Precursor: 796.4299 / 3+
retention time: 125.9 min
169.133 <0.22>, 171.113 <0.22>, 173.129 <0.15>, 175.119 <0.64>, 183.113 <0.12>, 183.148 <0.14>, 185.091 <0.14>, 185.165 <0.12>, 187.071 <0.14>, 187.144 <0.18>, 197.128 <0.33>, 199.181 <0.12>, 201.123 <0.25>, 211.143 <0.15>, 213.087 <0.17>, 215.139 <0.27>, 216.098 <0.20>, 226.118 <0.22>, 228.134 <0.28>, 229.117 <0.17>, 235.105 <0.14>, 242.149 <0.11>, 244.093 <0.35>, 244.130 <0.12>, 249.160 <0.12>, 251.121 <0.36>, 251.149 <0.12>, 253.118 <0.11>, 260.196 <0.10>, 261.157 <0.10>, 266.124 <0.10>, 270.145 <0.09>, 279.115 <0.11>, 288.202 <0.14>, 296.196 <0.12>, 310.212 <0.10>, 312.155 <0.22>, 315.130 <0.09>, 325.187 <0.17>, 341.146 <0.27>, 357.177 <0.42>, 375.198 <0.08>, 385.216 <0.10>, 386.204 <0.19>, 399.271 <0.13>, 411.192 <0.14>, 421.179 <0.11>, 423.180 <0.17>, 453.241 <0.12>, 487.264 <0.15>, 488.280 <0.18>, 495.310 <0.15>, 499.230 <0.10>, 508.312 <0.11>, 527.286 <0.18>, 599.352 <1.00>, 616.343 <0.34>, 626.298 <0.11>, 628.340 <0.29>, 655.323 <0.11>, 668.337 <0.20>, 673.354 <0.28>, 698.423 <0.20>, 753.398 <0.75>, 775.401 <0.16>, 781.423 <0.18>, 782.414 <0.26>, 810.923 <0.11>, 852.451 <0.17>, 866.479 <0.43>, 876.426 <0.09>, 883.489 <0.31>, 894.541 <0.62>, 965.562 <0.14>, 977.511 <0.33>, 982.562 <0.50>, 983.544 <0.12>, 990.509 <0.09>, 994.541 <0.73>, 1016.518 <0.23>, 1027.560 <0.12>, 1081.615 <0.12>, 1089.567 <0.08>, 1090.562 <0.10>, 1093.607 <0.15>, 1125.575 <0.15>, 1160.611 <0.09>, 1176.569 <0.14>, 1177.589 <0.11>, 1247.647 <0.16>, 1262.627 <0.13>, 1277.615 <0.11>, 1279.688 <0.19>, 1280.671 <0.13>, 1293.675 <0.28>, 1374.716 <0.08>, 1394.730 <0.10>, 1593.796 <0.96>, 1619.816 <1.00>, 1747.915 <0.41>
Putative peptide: AVLNEIKPGADWVQLHQLAER
Est. probability: 0.99
Modifications: none
Calculated mass: 2386.2757 Da
Error: -3.3 ppm
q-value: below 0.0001
Protein: Xaa-Pro dipeptidase (A0A3Q0KJ07)
Protein positions: 328-348
Organism: Schistosoma mansoni
Ion assignments: y1 (175.119), y3 (375.198), y4 (488.280), y5 (616.343), y6 (753.398), y7 (866.479), y8 (994.541), y9 (1093.607), y10 (1279.688), y11 (1394.730), y14 (1619.816), y15 (1747.915), b2 (171.113), b5 (527.286), y8-NH3 (977.511), internal-PGA (226.118), internal-GAD (244.093), internal-PGAD (341.146), internal-LNE (357.177)

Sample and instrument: Organism: Schistosoma mansoni. Sample details: material: male posterior third (back end); time: adult, 45 days after mouse infection; sex: male. Protein cleavage by trypsin.